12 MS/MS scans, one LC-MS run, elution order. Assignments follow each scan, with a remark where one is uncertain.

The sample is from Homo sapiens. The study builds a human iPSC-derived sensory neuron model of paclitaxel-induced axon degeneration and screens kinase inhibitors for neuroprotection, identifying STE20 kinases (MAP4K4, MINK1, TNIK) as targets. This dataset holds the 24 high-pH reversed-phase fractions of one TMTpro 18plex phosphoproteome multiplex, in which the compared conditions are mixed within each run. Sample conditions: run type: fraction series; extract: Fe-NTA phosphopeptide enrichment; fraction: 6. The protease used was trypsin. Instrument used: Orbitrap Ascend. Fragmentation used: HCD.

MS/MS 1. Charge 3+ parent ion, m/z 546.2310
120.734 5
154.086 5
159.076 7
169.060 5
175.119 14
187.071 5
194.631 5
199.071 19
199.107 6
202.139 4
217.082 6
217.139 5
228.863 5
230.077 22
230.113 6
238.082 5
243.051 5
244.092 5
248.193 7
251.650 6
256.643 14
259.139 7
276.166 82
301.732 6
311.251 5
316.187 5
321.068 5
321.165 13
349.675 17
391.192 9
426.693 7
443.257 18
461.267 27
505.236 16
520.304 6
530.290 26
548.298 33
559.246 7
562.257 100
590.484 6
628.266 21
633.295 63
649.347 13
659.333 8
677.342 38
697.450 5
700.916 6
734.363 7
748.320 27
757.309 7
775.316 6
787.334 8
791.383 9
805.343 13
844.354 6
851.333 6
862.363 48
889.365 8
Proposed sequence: [TMTpro]-S[Phospho]SSEGGDAGNDTR (60%); or [TMTpro]-SS[Phospho]SEGGDAGNDTR (35%)
Same sequence; the site is what is uncertain.
Protein match: Hepatoma-derived growth factor-related protein 3 (HDGFL3, Q9Y3E1)
Peaks accounted for for the leading candidate:
y1 +R 175.119
y2 +T 276.166
y3 +D 391.192
y4 +N 505.236
y5 +G 562.257
y6 +A 633.295
y7 +D 748.320
y8 +G 805.343
y9 +G 862.363
b2 +[TMTpro]-S[Phospho]S 559.246
b4 +SE 775.316
b6 +GG 889.365
y2-NH3 259.139
y8-H2O 787.334
y9-H2O 844.354
b2-H3PO4 461.267
b3-H3PO4 548.298
b3-H2O 628.266
b4-H3PO4 677.342
b4-H2O 757.309
b5-H3PO4 734.363
b6-H3PO4 791.383
EG-CO internal 159.076
EG-H2O internal 169.060
EG internal 187.071
SE-H2O internal 199.071
SE internal 217.082
ND internal 230.077
EGG internal 244.092

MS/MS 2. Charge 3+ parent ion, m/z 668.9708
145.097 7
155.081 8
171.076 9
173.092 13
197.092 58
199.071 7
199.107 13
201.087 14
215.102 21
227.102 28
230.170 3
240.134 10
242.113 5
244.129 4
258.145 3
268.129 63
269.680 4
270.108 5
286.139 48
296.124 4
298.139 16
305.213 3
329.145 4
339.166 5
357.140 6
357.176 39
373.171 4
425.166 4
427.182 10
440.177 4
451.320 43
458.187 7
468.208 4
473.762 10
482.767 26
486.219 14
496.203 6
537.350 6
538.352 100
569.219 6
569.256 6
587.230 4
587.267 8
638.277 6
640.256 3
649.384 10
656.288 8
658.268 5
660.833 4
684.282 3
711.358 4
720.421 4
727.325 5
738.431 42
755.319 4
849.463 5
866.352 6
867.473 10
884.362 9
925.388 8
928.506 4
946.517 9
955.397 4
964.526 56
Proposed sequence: [Acetyl]-ATAAETS[Phospho]ASEPEAESK[TMTpro] (50%); or [Acetyl]-ATAAETSAS[Phospho]EPEAESK[TMTpro] (45%)
Same sequence; the site is what is uncertain.
Protein match: Spliceosome associated factor 3, U4/U6 recycling protein (SART3, Q15020)
Peaks accounted for for the leading candidate:
y1 +K[TMTpro] 451.320
y2 +S 538.352
y2^2+ 269.680
y4 +AE 738.431
y5 +E 867.473
y6 +P 964.526
y6^2+ 482.767
b2 +[Acetyl]-AT 215.102
b3 +A 286.139
b4 +A 357.176
b5 +E 486.219
b6 +T 587.267
y3-H2O 649.384
y4-H2O 720.421
y5-H2O 849.463
y6-H2O 946.517
y6-H2O^2+ 473.762
y10-H3PO4^2+ 660.833
y11-H3PO4^2+ 711.358
b2-H2O 197.092
b3-H2O 268.129
b4-H2O 339.166
b5-H2O 468.208
b6-H2O 569.256
b7-H3PO4 656.288
b8-H3PO4 727.325
a3 258.145
TA-CO internal 145.097
TA-H2O internal 155.081
TA internal 173.092
EP-CO internal 199.107
AE internal 201.087
EP internal 227.102
TAA internal 244.129
PEA internal 298.139
TAAE internal 373.171
EPEA internal 427.182
whole tag 305.213

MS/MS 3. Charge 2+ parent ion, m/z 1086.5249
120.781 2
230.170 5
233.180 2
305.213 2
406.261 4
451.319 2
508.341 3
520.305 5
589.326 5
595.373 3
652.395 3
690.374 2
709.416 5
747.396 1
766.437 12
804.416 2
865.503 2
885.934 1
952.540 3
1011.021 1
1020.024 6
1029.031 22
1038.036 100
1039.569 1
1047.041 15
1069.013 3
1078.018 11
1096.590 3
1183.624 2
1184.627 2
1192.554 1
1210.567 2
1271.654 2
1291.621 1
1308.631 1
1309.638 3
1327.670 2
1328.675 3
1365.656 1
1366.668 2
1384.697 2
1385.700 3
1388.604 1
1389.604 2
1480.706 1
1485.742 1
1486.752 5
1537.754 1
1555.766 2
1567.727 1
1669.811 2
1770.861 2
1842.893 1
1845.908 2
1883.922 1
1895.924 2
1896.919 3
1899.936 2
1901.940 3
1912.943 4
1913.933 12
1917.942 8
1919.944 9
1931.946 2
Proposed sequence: [TMTpro]-TNS[Phospho]TGGSSGSSVGGGSGK[TMTpro] (98%)
Chemical formula: C71[13C]14H145N22[15N]4O37P | Protein match: ELKS/Rab6-interacting/CAST family member 1 (ERC1, Q8IUD2)
Peaks accounted for:
y1 +K[TMTpro] 451.319
y2 +G 508.341
y3 +S 595.373
y4 +G 652.395
y5 +G 709.416
y6 +G 766.437
y7 +V 865.503
y8 +S 952.540
y9 +S 1039.569
y10 +G 1096.590
y11 +S 1183.624
y13 +GS 1327.670
y14 +G 1384.697
y15 +T 1485.742
b1 +[TMTpro]-T 406.261
b2 +N 520.305
b3-H3PO4 589.326
b4-H3PO4 690.374
b5-H3PO4 747.396
b6-H3PO4 804.416
b12-H3PO4 1308.631
b12-H2O 1388.604
b13-H3PO4 1365.656
precursor-NH3^2+ 1078.018
whole tag 305.213
y11 iso1 1184.627
y13 iso1 1328.675
b13-H3PO4 iso1 1366.668
b12-H2O iso1 1389.604

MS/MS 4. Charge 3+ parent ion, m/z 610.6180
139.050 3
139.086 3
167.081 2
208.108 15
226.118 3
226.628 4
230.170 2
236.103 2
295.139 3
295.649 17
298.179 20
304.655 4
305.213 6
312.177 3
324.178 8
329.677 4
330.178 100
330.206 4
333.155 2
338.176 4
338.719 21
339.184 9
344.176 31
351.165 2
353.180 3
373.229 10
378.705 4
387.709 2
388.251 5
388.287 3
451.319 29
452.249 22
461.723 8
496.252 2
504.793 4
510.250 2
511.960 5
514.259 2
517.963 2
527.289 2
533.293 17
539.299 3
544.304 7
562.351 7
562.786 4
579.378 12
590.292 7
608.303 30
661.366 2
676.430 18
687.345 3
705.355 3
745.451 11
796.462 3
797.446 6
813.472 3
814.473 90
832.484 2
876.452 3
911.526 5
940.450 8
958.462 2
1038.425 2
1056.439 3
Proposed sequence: [TMTpro]-M[Oxidation]SS[Phospho]PPSS[Phospho]PQK[TMTpro] (80%); or [TMTpro]-M[Oxidation]S[Phospho]SPPSS[Phospho]PQK[TMTpro] (15%)
Same sequence; the site is what is uncertain.
Protein match: Fibronectin type-III domain-containing protein 3A (FNDC3A, Q9Y2H6)
Peaks accounted for for the leading candidate:
y1 +K[TMTpro] 451.319
y2 +Q 579.378
y3 +P 676.430
y3^2+ 338.719
y6^2+ +PSS[Phospho] 514.259
y7^2+ +P 562.786
b1 +[TMTpro]-M[Oxidation] 452.249
y2-NH3 562.351
y3-NH3^2+ 330.206
y4-H3PO4 745.451
y4-H3PO4^2+ 373.229
y5-H3PO4 832.484
b3-H3PO4 608.303
b4-H3PO4 705.355
b7-H3PO4 1056.439
whole tag 305.213

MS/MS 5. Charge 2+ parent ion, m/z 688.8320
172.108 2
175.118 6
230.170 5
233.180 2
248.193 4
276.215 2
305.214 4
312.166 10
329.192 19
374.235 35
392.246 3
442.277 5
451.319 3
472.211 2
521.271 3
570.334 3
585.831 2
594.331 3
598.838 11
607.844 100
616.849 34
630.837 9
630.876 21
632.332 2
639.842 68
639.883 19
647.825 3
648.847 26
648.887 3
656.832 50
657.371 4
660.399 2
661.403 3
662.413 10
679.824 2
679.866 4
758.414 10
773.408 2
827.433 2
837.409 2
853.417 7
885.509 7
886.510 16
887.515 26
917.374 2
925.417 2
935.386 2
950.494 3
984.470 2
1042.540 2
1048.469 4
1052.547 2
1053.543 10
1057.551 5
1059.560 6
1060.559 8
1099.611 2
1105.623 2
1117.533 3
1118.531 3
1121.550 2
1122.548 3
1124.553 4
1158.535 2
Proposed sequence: [TMTpro]-M[Oxidation]S[Phospho]TSQIPGR (98%)
Chemical formula: C47[13C]7H95N14[15N]2O21PS | Protein match: Casein kinase I isoform delta (CSNK1D, P48730)
Peaks accounted for:
y1 +R 175.118
y3 +PG 329.192
y4 +I 442.277
y5 +Q 570.334
y6 +S 657.371
y7 +T 758.414
y8 +S[Phospho] 925.417
b5 935.386
b6 +I 1048.469
y3-NH3 312.166
y8-H3PO4 827.433
b2-H3PO4 521.271
b5-H3PO4 837.409
b5-H2O 917.374
b6-H3PO4 950.494
b6-CH4SO 984.470
precursor-H3PO4^2+ 639.842
precursor-CH4SO^2+ 656.832
precursor-H2O^2+ 679.824
whole tag 305.214

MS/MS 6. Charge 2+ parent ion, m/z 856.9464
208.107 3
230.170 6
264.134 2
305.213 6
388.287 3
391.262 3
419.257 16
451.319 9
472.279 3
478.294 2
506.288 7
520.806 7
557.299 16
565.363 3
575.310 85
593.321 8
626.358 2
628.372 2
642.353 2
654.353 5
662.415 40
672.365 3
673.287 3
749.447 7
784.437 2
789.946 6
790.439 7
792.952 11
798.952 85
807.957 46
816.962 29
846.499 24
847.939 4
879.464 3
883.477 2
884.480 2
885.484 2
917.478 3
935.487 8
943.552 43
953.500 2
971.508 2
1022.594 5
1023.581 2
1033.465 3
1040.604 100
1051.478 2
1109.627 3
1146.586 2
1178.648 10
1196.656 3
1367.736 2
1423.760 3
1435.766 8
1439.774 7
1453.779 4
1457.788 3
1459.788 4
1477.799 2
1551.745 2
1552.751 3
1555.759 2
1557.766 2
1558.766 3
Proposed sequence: [TMTpro]-NSS[Phospho]PPPSPNK[TMTpro] (99%)
Chemical formula: C59[13C]14H120N15[15N]4O25P | Protein match: Plasma membrane calcium-transporting ATPase 1 (ATP2B1, P20020)
Peaks accounted for:
y1 +K[TMTpro] 451.319
y2 +N 565.363
y3 +P 662.415
y4 +S 749.447
y5 +P 846.499
y6 +P 943.552
y6^2+ 472.279
y7 +P 1040.604
y7^2+ 520.806
b1 +[TMTpro]-N 419.257
b2 +S 506.288
b3 +S[Phospho] 673.287
b7 1051.478
y7-H2O 1022.594
y7-NH3 1023.581
y8-H3PO4 1109.627
y9-H3PO4 1196.656
b3-H3PO4 575.310
b4-H3PO4 672.365
b7-H3PO4 953.500
b7-H2O 1033.465
a1 391.262
a2 478.294
precursor-H3PO4^2+ 807.957
precursor-H2O^2+ 847.939
whole tag 305.213

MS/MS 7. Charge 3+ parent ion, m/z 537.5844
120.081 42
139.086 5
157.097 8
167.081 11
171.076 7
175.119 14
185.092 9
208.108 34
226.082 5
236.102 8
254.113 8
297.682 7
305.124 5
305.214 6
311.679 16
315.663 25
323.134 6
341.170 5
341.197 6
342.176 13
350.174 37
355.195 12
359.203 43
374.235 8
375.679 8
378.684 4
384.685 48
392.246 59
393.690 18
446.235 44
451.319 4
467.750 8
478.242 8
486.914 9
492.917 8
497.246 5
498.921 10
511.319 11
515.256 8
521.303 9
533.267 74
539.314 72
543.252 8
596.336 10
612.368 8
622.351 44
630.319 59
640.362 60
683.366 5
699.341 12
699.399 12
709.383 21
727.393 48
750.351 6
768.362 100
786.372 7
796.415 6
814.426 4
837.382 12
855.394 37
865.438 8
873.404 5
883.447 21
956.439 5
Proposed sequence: [TMTpro]-SFTSSS[Phospho]PSSPSR (99%)
Chemical formula: C58[13C]7H105N16[15N]2O27P | Protein match: Sorbin and SH3 domain-containing protein 2 (SORBS2, O94875)
Peaks accounted for:
y1 +R 175.119
y3 +PS 359.203
y4 +S 446.235
y5 +S 533.267
y6 +P 630.319
y6^2+ 315.663
b1 +[TMTpro]-S 392.246
b2 +F 539.314
b3 +T 640.362
b4 +S 727.393
b5 +S 814.426
y3-H2O 341.197
y3-NH3 342.176
y5-H2O 515.256
y7-H3PO4 699.341
y7-H3PO4^2+ 350.174
y8-H3PO4 786.372
y8-H3PO4^2+ 393.690
y9-H3PO4 873.404
b2-H2O 521.303
b3-H2O 622.351
b4-H2O 709.383
b5-H2O 796.415
b6-H3PO4 883.447
a2 511.319
a3 612.368
a4 699.399
PS-CO internal 157.097
PS-H2O internal 167.081
PS internal 185.092
immonium F 120.081
whole tag 305.214

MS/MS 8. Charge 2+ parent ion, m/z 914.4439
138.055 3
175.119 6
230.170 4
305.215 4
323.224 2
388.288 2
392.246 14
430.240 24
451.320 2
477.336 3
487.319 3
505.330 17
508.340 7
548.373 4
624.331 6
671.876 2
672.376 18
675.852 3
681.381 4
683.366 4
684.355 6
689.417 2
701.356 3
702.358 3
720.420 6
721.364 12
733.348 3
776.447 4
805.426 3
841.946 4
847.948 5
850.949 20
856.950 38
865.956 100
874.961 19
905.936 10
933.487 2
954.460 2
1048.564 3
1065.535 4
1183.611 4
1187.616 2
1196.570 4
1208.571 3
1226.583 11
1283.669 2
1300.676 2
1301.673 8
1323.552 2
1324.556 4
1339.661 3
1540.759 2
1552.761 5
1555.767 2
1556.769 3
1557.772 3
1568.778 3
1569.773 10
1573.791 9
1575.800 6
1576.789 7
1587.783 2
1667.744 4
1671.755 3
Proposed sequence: [TMTpro]-SLPSSPSS[Phospho]PSSPASR (75%); or [TMTpro]-SLPSSPS[Phospho]SPSSPASR (15%)
Same sequence; the site is what is uncertain.
Protein match: Synphilin-1 (SNCAIP, Q9Y6H5)
Peaks accounted for for the leading candidate:
y1 +R 175.119
y4 +PAS 430.240
y7 +PSS 701.356
y13 1323.552
b1 +[TMTpro]-S 392.246
b2 +L 505.330
b4 +PS 689.417
b5 +S 776.447
y10-H3PO4 954.460
b2-H2O 487.319
b11-H3PO4 1300.676
a2 477.336
precursor-NH3^2+ 905.936
whole tag 305.215

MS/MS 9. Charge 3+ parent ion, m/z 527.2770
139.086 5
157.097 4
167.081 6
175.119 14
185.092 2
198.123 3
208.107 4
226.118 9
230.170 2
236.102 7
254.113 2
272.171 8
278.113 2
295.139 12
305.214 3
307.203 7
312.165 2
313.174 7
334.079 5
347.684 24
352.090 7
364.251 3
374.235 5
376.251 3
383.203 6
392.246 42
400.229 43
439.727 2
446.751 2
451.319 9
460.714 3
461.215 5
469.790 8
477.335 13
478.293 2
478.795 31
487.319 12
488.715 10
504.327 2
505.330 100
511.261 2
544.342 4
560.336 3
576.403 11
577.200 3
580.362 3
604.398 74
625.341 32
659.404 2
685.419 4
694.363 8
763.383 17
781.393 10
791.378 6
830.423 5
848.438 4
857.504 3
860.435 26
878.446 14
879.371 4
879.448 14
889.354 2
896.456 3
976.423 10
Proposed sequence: [TMTpro]-SIVPSS[Phospho]PQPQR (98%)
Chemical formula: C59[13C]7H112N17[15N]2O23P | Protein match: Stromal interaction molecule 2 (STIM2, Q9P246)
Peaks accounted for:
y1 +R 175.119
y3 +PQ 400.229
y5 +PQ 625.341
y5^2+ 313.174
y7 +SS[Phospho] 879.371
y8 +P 976.423
y8^2+ 488.715
b1 +[TMTpro]-S 392.246
b2 +I 505.330
b3 +V 604.398
y3-NH3 383.203
y4-NH3 511.261
y6-H3PO4 694.363
y6-H3PO4^2+ 347.684
y7-H3PO4 781.393
y8-H3PO4 878.446
y8-H3PO4^2+ 439.727
b2-H2O 487.319
b6-H3PO4 857.504
a1 364.251
a2 477.335
a3 576.403
PS-CO internal 157.097
PS-H2O internal 167.081
PS internal 185.092
PQ-CO internal 198.123
PQ internal 226.118
PSS[Phospho]-H2O internal 334.079
PSS[Phospho] internal 352.090
PSS[Phospho]PQ internal 577.200
whole tag 305.214
y8-H3PO4 iso1 879.448

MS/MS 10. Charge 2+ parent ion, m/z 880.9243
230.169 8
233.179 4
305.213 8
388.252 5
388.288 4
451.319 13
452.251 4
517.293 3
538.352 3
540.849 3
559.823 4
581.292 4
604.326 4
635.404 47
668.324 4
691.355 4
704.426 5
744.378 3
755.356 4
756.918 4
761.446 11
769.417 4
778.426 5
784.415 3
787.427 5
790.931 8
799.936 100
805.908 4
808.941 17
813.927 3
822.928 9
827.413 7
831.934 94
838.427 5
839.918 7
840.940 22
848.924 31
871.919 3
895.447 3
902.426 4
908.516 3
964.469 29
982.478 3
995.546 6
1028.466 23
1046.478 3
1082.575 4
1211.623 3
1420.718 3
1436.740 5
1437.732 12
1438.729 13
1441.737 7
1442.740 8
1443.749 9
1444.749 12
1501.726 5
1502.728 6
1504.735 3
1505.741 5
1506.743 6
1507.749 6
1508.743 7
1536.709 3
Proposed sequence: [TMTpro]-M[Oxidation]ESSFGS[Phospho]PSK[TMTpro] (99%)
Chemical formula: C60[13C]14H120N13[15N]4O27PS | Protein match: Activating transcription factor 7-interacting protein 1 (ATF7IP, Q6VMQ6)
Peaks accounted for:
y1 +K[TMTpro] 451.319
y2 +S 538.352
y3 +P 635.404
b1 +[TMTpro]-M[Oxidation] 452.251
b2 +E 581.292
b3 +S 668.324
b4 +S 755.356
b5 +F 902.426
y4-H3PO4 704.426
y5-H3PO4 761.446
y6-H3PO4 908.516
y7-H3PO4 995.546
y8-H3PO4 1082.575
y9-H3PO4 1211.623
b2-CH4SO 517.293
b3-CH4SO 604.326
b4-CH4SO 691.355
b5-CH4SO 838.427
b6-CH4SO 895.447
b7-H3PO4 1028.466
precursor-H3PO4^2+ 831.934
precursor-CH4SO^2+ 848.924
precursor-H2O^2+ 871.919
whole tag 305.213

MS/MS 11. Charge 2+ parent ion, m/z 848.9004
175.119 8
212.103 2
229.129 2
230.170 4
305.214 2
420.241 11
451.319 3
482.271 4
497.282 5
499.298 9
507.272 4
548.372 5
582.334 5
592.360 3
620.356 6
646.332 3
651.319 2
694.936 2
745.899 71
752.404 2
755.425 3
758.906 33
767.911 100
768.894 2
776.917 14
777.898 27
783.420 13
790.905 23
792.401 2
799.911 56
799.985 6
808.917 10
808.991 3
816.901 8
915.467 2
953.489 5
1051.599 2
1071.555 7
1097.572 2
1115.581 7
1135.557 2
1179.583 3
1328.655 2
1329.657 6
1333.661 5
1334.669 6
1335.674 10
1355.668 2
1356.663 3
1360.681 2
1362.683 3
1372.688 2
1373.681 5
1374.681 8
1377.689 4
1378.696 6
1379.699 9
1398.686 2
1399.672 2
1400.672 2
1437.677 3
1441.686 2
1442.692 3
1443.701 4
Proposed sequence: [TMTpro]-DSLYTS[Phospho]M[Oxidation]PNLR (75%); or [TMTpro]-DSLYT[Phospho]SM[Oxidation]PNLR (25%)
Same sequence; the site is what is uncertain.
Protein match: Adhesion G protein-coupled receptor L2 (ADGRL2, O95490)
Peaks accounted for for the leading candidate:
y1 +R 175.119
y4 +PNL 499.298
y5 +M[Oxidation] 646.332
b1 +[TMTpro]-D 420.241
b2 +S 507.272
b3 +L 620.356
b4 +Y 783.420
y4-NH3 482.271
y5-CH4SO 582.334
y10-H3PO4 1179.583
b6-H3PO4 953.489
a3 592.360
a4 755.425
precursor-H3PO4^2+ 799.911
precursor-CH4SO^2+ 816.901
whole tag 305.214

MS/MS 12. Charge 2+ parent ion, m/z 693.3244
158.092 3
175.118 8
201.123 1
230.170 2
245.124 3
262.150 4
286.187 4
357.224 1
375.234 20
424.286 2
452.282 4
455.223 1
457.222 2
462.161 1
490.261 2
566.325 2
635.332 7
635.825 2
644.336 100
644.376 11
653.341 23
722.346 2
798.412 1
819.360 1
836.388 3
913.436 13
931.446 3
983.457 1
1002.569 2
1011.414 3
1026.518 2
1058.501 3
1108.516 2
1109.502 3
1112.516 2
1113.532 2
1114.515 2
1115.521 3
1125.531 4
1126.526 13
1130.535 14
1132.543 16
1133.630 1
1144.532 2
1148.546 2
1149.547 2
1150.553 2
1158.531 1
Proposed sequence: [TMTpro]-FNS[Phospho]YDISR (99%)
Chemical formula: C52[13C]7H90N13[15N]2O21P | Protein match: DENN domain-containing protein 5A (DENND5A, Q6IQ26)
Peaks accounted for:
y1 +R 175.118
y2 +S 262.150
y3 +I 375.234
y4 +D 490.261
b1 +[TMTpro]-F 452.282
b2 +N 566.325
b5 +S[Phospho]YD 1011.414
y1-NH3 158.092
y2-NH3 245.124
y3-H2O 357.224
y6-H3PO4 722.346
y7-H3PO4 836.388
b4-H3PO4 798.412
b5-H3PO4 913.436
b6-H3PO4 1026.518
a1 424.286
precursor-H3PO4^2+ 644.336
IS internal 201.123